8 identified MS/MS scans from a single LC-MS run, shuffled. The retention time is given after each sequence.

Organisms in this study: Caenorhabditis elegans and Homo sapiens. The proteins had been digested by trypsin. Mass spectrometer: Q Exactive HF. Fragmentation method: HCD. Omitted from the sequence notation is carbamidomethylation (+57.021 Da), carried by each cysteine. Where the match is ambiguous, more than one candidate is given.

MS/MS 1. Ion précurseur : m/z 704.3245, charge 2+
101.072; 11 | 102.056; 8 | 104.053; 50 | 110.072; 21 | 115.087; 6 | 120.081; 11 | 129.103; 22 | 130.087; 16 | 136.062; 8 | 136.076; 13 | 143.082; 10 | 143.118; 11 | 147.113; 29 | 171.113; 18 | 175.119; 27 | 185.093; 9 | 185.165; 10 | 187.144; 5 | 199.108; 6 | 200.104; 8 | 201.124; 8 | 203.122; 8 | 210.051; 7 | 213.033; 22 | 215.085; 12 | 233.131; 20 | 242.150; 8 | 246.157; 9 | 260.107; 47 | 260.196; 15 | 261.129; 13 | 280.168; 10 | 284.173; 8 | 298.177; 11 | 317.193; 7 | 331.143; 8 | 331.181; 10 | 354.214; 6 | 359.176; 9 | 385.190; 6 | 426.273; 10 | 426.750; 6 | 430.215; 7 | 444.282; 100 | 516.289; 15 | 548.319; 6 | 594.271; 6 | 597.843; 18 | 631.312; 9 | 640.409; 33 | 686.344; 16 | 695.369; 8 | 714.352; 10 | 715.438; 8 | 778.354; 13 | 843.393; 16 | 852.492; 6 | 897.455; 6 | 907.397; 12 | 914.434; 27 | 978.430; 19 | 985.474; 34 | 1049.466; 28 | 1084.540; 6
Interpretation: AGMVAAEM[+15.9949]DAQAAR
Estimated probability: 0.99
Next best: none found
Peak annotations:
- a2+, 101.072
- imm(E), 102.056
- imm(M), 104.053
- y1+, 175.119
- internal-VAA, 242.150
- y2+, 246.157
- b3+, 260.107
- y3+, 317.193
- a4+, 331.181
- b4+, 359.176
- b5+, 430.215
- y5+, 516.289
- y6+, 631.312
- y7-CH4SO+, 714.352
- y7+, 778.354
- y8-CH4SO+, 843.393
- y8+, 907.397
- y9-CH4SO+, 914.434
- y9+, 978.430
- y10-CH4SO+, 985.474
- y10+, 1049.466
- y11-CH4SO+, 1084.540
Retention time: 48.1 min

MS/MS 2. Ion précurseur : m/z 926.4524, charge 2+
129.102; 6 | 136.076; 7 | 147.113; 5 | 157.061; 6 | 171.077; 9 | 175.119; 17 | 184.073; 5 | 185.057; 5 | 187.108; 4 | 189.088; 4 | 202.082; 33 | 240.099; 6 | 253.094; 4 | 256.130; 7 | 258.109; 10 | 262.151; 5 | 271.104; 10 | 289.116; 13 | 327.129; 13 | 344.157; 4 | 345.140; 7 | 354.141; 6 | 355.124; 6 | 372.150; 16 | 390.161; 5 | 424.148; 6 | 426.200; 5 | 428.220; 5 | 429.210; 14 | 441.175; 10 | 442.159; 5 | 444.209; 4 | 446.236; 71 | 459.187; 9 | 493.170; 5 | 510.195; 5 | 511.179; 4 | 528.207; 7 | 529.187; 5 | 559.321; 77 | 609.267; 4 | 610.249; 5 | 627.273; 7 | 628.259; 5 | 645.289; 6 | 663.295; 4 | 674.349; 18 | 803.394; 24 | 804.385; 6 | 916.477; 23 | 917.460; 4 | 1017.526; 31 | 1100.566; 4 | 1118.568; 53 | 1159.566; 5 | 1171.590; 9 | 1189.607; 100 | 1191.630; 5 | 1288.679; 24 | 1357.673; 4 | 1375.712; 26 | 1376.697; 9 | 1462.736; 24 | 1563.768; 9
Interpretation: SNSTSSVATTLEDLPSSR
Estimated probability: 0.99
Next best: none found
Peak annotations:
- internal-ST-H2O, 171.077
- y1+, 175.119
- b2-H2O+, 184.073
- b2-NH3+, 185.057
- internal-SV, 187.108
- internal-ST, 189.088
- b2+, 202.082
- y2+, 262.151
- b3-H2O+, 271.104
- b3+, 289.116
- b4-H2O+, 372.150
- b4+, 390.161
- y4-H2O+, 428.220
- y4-NH3+, 429.210
- y4+, 446.236
- b5-H2O+, 459.187
- y5+, 559.321
- b7-H2O+, 645.289
- b7+, 663.295
- y6+, 674.349
- y7+, 803.394
- y8+, 916.477
- y9+, 1017.526
- y10-H2O+, 1100.566
- y10+, 1118.568
- y11-H2O+, 1171.590
- y11+, 1189.607
- y12+, 1288.679
- y13+, 1375.712
- y14+, 1462.736
- y15+, 1563.768
Retention time: 106.4 min

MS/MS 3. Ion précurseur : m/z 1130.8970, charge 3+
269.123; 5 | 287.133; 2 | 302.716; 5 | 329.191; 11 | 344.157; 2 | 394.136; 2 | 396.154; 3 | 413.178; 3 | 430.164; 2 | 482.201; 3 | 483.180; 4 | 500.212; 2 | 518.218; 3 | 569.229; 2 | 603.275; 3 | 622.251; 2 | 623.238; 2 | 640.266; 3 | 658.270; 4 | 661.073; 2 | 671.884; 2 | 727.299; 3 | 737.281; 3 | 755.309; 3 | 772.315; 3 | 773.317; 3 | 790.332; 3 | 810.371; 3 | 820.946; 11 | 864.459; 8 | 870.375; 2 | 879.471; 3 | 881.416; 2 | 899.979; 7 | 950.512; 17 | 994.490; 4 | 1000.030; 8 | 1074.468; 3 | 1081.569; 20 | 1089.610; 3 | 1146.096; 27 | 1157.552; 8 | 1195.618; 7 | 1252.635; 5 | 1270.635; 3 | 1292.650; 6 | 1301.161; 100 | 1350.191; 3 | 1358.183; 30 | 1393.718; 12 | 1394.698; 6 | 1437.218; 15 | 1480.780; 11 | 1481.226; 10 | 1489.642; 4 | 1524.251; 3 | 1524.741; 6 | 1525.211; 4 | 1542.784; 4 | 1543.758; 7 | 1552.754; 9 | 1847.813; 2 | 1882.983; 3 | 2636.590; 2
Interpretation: GTQGSSSANPNVEYVTASPNSPRPLPGPVAEGPR
Estimated probability: 0.99
Next best: none found
Peak annotations:
- b3-H2O+, 269.123
- b3+, 287.133
- y3+, 329.191
- b4+, 344.157
- b5-H2O+, 413.178
- b6-H2O+, 500.212
- b6+, 518.218
- internal-PNVEY, 603.275
- b8-H2O+, 658.270
- y13++, 671.884
- b9-H2O+, 772.315
- b9-NH3+, 773.317
- b9+, 790.332
- y16++, 820.946
- y17++, 864.459
- b10-NH3+, 870.375
- y9+, 879.471
- y18++, 899.979
- y19++, 950.512
- y20++, 1000.030
- y21++, 1081.569
- y11+, 1089.610
- y22++, 1146.096
- y23++, 1195.618
- y24++, 1252.635
- y25-NH3++, 1292.650
- y25++, 1301.161
- y26++, 1358.183
- y27++, 1393.718
- y28++, 1437.218
- y30++, 1524.251
- y30++ M+1, 1524.741
- y31-H2O++, 1543.758
- y31++, 1552.754
- b19+, 1847.813
- y19-NH3+, 1882.983
Retention time: 103.6 min

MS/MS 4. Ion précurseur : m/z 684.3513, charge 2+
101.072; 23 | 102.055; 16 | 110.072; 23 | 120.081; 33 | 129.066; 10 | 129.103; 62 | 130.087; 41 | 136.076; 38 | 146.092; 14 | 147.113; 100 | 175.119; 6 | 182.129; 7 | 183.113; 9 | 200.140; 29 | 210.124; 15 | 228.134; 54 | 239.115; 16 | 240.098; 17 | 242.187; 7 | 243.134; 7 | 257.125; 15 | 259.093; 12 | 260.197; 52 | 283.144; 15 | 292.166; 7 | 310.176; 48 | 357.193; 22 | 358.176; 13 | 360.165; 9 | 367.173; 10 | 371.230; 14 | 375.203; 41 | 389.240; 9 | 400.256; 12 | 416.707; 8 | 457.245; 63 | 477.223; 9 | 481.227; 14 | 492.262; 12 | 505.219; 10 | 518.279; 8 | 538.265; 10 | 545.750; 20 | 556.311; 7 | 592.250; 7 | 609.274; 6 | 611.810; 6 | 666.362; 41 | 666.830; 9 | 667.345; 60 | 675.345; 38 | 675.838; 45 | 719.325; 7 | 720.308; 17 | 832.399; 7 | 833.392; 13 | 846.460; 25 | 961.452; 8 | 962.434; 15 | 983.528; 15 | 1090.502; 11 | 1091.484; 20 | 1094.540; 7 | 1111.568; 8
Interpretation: QQQHSQLEELK
Estimated probability: 0.99
Next best: none found
Peak annotations:
- a1+, 101.072
- imm(E), 102.055
- imm(H), 110.072
- y1-H2O+, 129.103
- y1-NH3+, 130.087
- y1+, 147.113
- b2-H2O+, 239.115
- b2-NH3+, 240.098
- y2-H2O+, 242.187
- internal-LE, 243.134
- b2+, 257.125
- internal-EE, 259.093
- y2+, 260.197
- a3+, 357.193
- b6-H2O++, 360.165
- b3-H2O+, 367.173
- y3-H2O+, 371.230
- y3+, 389.240
- b7-H2O++, 416.707
- b8-H2O++, 481.227
- y8++, 492.262
- b4-NH3+, 505.219
- y4+, 518.279
- b9-H2O++, 545.750
- b5-NH3+, 592.250
- b5+, 609.274
- y10-NH3++, 611.810
- p-H2O++, 675.345
- p-NH3++, 675.838
- b6-H2O+, 719.325
- b6-NH3+, 720.308
- b7-H2O+, 832.399
- b7-NH3+, 833.392
- y7+, 846.460
- b8-H2O+, 961.452
- b8-NH3+, 962.434
- b9-H2O+, 1090.502
- b9-NH3+, 1091.484
- y9-NH3+, 1094.540
- y9+, 1111.568
Retention time: 32.7 min

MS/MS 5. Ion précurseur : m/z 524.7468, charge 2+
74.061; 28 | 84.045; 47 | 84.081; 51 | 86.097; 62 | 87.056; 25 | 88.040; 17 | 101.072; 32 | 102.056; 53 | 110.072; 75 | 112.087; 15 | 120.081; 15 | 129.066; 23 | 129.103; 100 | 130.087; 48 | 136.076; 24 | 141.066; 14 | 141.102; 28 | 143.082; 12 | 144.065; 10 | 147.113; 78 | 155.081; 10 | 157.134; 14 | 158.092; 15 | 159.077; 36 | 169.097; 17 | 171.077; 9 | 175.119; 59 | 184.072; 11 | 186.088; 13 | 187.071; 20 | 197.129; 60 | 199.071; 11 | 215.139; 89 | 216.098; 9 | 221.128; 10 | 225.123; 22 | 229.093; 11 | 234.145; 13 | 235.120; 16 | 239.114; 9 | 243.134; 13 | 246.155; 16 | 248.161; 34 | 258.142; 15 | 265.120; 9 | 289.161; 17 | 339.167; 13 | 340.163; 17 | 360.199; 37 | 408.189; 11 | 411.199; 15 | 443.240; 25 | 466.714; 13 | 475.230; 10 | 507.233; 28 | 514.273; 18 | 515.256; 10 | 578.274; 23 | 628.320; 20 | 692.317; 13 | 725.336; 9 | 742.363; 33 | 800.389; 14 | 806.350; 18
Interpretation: ELNNAM[+15.9949]ANR
Estimated probability: 0.99
Next best: none found
Peak annotations:
- imm(E-H2O), 84.045
- imm(L/I), 86.097
- imm(N), 87.056
- a1+, 102.056
- imm(R-NH3), 112.087
- y1-NH3+, 158.092
- y1+, 175.119
- a2+, 215.139
- b2-H2O+, 225.123
- b2+, 243.134
- y2+, 289.161
- b3-H2O+, 339.167
- y3+, 360.199
- y4-CH4SO+, 443.240
- y4+, 507.233
- y5-CH4SO+, 514.273
- y5+, 578.274
- y6-CH4SO+, 628.320
- y6+, 692.317
- y7-CH4SO+, 742.363
- y7+, 806.350
Retention time: 14.5 min

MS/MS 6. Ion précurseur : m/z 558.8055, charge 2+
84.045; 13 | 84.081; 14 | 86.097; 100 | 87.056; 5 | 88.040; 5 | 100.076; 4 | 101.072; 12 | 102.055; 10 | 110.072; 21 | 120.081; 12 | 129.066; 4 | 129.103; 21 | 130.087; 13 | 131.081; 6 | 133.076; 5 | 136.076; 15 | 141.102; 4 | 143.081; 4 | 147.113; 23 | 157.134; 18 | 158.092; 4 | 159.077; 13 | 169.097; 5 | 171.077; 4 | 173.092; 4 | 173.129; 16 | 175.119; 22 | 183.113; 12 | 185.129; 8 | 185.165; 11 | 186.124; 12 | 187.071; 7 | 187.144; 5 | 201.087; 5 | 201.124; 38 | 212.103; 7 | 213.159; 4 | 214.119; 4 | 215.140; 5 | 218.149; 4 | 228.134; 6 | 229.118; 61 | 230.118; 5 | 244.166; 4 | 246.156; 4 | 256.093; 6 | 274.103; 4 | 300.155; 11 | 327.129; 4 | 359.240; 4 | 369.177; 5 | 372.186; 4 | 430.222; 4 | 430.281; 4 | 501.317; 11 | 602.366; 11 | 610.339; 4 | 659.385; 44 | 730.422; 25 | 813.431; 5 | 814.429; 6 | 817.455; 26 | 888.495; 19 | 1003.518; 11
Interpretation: LDASAGTAAAIR
Estimated probability: 0.99
Next best: none found
Peak annotations:
- imm(L/I), 86.097
- imm(D), 88.040
- internal-AG-CO, 101.072
- internal-AG, 129.066
- internal-AS-CO, 131.081
- internal-AA, 143.081
- internal-AI-CO, 157.134
- y1-NH3+, 158.092
- internal-AS, 159.077
- internal-TA, 173.092
- y1+, 175.119
- internal-AI, 185.129
- internal-DA, 187.071
- a2+, 201.124
- internal-AAA, 214.119
- b2+, 229.118
- internal-DAS-H2O, 256.093
- internal-DAS, 274.103
- b3+, 300.155
- y3+, 359.240
- b4-H2O+, 369.177
- y4+, 430.281
- y5+, 501.317
- y6+, 602.366
- y7+, 659.385
- y8+, 730.422
- y9+, 817.455
- y10+, 888.495
- y11+, 1003.518
Retention time: 57.6 min

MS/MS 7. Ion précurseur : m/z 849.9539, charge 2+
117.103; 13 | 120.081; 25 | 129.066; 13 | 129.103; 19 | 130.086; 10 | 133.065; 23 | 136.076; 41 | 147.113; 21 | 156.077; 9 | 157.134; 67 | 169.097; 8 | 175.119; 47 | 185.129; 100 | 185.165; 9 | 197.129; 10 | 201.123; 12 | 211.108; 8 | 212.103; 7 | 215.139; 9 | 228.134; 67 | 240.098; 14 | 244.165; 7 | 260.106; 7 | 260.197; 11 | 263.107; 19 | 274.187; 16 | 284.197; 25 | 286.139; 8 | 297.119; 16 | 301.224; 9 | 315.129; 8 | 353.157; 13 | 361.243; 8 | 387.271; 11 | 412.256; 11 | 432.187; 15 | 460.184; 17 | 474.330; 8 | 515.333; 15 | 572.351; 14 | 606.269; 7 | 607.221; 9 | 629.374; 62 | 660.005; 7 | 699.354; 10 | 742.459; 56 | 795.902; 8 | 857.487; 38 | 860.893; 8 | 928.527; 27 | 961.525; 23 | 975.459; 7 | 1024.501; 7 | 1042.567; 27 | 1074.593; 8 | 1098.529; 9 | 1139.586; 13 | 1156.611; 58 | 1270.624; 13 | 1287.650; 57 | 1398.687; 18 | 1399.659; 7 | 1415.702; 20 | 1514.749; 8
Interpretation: AIVQMNNADIGGQIVR
Estimated probability: 0.99
Next best: none found
Peak annotations:
- a2+, 157.134
- y1+, 175.119
- b2+, 185.129
- internal-VQ, 228.134
- internal-QM, 260.106
- y2+, 274.187
- b3+, 284.197
- internal-DIG, 286.139
- y3+, 387.271
- b4+, 412.256
- y4+, 515.333
- y5+, 572.351
- y6+, 629.374
- y13-H2O++, 699.354
- y7+, 742.459
- y8+, 857.487
- y9+, 928.527
- y10+, 1042.567
- y11-NH3+, 1139.586
- y11+, 1156.611
- y12-NH3+, 1270.624
- y12+, 1287.650
- y13-NH3+, 1398.687
- y13+, 1415.702
Retention time: 110.7 min

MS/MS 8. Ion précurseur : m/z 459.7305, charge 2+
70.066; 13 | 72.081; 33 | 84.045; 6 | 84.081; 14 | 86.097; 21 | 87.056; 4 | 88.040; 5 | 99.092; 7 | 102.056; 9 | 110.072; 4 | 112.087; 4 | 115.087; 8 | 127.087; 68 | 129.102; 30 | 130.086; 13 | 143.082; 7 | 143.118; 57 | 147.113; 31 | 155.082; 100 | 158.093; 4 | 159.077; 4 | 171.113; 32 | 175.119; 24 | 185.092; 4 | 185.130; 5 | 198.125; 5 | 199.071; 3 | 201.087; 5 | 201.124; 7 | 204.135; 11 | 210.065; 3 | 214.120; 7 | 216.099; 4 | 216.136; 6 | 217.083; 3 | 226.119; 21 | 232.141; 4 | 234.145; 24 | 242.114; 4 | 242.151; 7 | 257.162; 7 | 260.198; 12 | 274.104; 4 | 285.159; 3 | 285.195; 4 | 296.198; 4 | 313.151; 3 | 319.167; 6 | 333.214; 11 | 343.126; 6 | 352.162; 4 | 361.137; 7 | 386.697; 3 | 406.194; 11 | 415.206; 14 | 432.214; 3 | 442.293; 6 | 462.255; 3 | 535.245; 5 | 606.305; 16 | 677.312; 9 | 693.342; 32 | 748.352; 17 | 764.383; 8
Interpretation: AVAAAESDGK
Estimated probability: 0.99
Next best: none found
Peak annotations:
- imm(V), 72.081
- imm(E-H2O), 84.045
- imm(K-NH3), 84.081
- imm(D), 88.040
- imm(E), 102.056
- y1-H2O+, 129.102
- y1-NH3+, 130.086
- a2+, 143.118
- y1+, 147.113
- b2+, 171.113
- y2+, 204.135
- internal-AAA, 214.120
- b3+, 242.151
- y3+, 319.167
- y4+, 406.194
- y9-H2O++, 415.206
- y5+, 535.245
- y7+, 677.312
- y8+, 748.352
Retention time: 11.2 min